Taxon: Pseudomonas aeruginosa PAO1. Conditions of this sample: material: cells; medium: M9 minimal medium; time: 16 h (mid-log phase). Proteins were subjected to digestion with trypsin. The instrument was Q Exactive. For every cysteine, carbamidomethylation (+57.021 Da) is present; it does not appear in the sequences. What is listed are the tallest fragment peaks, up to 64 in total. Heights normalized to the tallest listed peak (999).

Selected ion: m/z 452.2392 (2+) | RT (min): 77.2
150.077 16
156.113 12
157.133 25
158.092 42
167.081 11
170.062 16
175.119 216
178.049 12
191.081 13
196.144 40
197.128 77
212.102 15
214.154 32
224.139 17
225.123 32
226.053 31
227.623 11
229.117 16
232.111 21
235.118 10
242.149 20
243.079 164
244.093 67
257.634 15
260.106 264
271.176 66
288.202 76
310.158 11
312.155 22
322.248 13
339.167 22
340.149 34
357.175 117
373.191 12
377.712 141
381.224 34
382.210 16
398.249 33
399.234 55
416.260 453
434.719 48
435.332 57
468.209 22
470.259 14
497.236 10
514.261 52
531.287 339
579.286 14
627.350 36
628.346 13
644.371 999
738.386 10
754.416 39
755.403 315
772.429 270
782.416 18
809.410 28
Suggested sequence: MQLDQIR
Probability: 0.99
Chemical formula: C37H66N12O12S
Calculated monoisotopic mass: 902.4644 Da
Mass error: -0.6 ppm
Intensity explained: 85%
Cleavages seen: 6 of 6
Observed mass: 902.464 Da
Peaks accounted for:
150.077 16 unassigned
156.113 12 unassigned
157.133 25 unassigned
158.092 42 y1-NH3
167.081 11 unassigned
170.062 16 unassigned
175.119 216 y1
178.049 12 unassigned
191.081 13 unassigned
196.144 40 unassigned
197.128 77 unassigned
212.102 15 unassigned
214.154 32 int(QL-CO)
224.139 17 unassigned
225.123 32 unassigned
226.053 31 unassigned
227.623 11 unassigned
229.117 16 int(LD)
232.111 21 a2
235.118 10 unassigned
242.149 20 int(QL)
243.079 164 b2-NH3
244.093 67 int(DQ)
257.634 15 y4-NH3 2+
260.106 264 b2
271.176 66 y2-NH3
288.202 76 y2
310.158 11 unassigned
312.155 22 unassigned
322.248 13 unassigned
339.167 22 unassigned
340.149 34 unassigned
357.175 117 int(QLD)
373.191 12 b3
377.712 141 y6-H2O 2+
381.224 34 unassigned
382.210 16 unassigned
398.249 33 y3-H2O
399.234 55 y3-NH3
416.260 453 y3
434.719 48 unassigned
435.332 57 unassigned
468.209 22 unassigned
470.259 14 int(LDQI)
497.236 10 unassigned
514.261 52 y4-NH3
531.287 339 y4
579.286 14 unassigned
627.350 36 y5-NH3
628.346 13 unassigned
644.371 999 y5
738.386 10 unassigned
754.416 39 y6-H2O
755.403 315 y6-NH3
772.429 270 y6
782.416 18 unassigned
809.410 28 unassigned